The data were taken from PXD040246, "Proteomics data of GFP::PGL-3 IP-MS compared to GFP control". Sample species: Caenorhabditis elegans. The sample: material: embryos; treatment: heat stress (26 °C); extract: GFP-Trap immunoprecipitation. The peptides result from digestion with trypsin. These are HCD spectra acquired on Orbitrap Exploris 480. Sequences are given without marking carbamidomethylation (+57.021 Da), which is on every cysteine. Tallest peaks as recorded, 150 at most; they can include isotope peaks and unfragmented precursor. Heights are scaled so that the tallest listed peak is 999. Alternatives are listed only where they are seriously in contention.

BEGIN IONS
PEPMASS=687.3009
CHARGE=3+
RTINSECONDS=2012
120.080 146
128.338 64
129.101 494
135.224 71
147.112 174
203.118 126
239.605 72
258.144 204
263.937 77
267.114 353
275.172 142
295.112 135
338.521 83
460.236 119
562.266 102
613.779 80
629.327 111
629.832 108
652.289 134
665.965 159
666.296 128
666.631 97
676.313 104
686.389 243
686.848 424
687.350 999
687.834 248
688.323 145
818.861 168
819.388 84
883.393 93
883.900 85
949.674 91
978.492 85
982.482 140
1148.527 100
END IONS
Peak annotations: {"120.080": "imm. F", "129.101": "y1-H2O+", "147.112": "y1+", "258.144": "y2-NH3+", "267.114": "a2+", "275.172": "y2+", "295.112": "b2+", "562.266": "y9++", "652.289": "y5+", "665.965": "parent-CH4SO+++", "666.296": "parent-CH4SO+++ isotope", "666.631": "parent-CH4SO+++ 2nd isotope", "676.313": "y11++", "818.861": "y14++", "883.393": "y15++", "883.900": "y15++ isotope"}
Candidates, best first:
- M[+15.9949]FEDAVNNDDKIDFDQK - 0.90
PTMs: oxidation on M1 | Formula: C87H130N22O34S | Calculated mass: 2058.8841 Da | Mass error: -1.5 ppm | Bond coverage: 7 of 16 | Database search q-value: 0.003 | Taxon: Caenorhabditis elegans | Precursor neutral mass: 2058.881 Da | Stretches of unproven order: M1-F2, D4-V6, D9-I12, D13-D15